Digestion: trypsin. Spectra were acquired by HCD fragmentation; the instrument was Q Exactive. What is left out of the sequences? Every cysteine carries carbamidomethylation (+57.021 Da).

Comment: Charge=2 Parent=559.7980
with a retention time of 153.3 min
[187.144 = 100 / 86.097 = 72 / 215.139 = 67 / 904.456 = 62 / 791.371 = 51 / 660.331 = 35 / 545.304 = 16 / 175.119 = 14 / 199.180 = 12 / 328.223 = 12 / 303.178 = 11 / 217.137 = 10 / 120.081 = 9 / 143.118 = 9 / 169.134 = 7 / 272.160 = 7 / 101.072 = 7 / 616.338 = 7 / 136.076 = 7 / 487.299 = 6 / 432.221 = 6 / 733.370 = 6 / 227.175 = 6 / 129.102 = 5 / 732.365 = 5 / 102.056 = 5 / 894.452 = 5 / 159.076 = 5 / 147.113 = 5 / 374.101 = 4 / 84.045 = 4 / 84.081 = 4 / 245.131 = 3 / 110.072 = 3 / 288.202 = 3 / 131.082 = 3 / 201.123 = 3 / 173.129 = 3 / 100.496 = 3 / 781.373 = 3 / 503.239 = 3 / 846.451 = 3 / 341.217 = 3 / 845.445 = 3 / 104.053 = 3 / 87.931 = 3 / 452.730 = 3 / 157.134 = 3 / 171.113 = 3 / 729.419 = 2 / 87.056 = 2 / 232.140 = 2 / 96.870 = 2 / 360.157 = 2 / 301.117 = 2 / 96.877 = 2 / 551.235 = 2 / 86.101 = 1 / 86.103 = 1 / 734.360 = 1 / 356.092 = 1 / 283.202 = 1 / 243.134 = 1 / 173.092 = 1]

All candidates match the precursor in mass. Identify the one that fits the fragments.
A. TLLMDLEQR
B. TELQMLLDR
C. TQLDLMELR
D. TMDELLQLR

Answer: A
For the b and y ions, the match counts are 10 for A, 1 for B, 2 for C and 2 for D.

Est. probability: 99%
Peaks accounted for: immonium E-H2O at 84.05; immonium L/I at 86.10; immonium Q at 101.07; immonium E at 102.06; immonium M at 104.05; y1 at 175.12; a2 at 187.14; internal-LL-CO at 199.18; b2 at 215.14; internal-LM-CO at 217.14; internal-LL at 227.18; internal-LE at 243.13; internal-LM at 245.13; y2 at 303.18; b3 at 328.22; internal-LMD at 360.16; y3 at 432.22; y7^2 at 452.73; y4 at 545.30; y5 at 660.33; y6 at 791.37; y7 at 904.46